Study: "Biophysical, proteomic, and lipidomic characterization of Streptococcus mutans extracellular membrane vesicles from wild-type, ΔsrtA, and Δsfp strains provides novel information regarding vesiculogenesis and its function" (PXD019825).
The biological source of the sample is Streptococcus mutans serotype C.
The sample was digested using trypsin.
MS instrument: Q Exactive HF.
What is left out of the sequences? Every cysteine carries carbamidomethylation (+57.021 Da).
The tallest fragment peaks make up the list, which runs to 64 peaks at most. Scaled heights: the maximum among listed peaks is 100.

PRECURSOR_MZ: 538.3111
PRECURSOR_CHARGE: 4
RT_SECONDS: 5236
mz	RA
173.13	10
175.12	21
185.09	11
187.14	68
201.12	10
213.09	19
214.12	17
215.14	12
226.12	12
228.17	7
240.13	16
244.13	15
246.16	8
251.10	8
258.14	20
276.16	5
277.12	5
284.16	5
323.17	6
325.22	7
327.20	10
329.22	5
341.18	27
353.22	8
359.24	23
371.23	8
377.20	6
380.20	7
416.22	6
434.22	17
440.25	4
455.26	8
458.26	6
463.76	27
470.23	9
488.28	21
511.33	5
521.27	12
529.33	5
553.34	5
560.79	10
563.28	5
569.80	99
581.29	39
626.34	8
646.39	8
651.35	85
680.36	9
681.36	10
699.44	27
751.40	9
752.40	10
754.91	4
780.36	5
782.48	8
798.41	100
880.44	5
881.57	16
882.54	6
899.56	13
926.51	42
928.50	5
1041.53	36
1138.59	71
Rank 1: VKTLSLGVTIPDKFYELAR 99%
PTMs: none; Calculated monoisotopic mass: 2149.2147 Da; Error: +0.3 ppm; Intensity explained: 76%; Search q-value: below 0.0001; Taxon: Streptococcus mutans; Precursor neutral mass: 2149.215 Da
Annotation:
173.13: int(LS-CO)
175.12: y1
185.09: int(PD-CO)
187.14: int(TL-CO)
201.12: int(LS)
213.09: int(PD)
215.14: int(TL)
228.17: b2
240.13: int(SLG-H2O)
244.13: int(DK)
246.16: y2
258.14: int(SLG)
329.22: b3
341.18: int(PDK)
359.24: y3
371.23: int(LSLG)
380.20: y9+++
463.76: y7++
488.28: y4
511.33: b5-H2O
521.27: y8++
529.33: b5
560.79: y9-H2O++
569.80: y9++
626.34: y10++
651.35: y5
699.44: b7
754.91: y13++
780.36: int(PDKFYE)
798.41: y6
899.56: b9
926.51: y7
1041.53: y8
1138.59: y9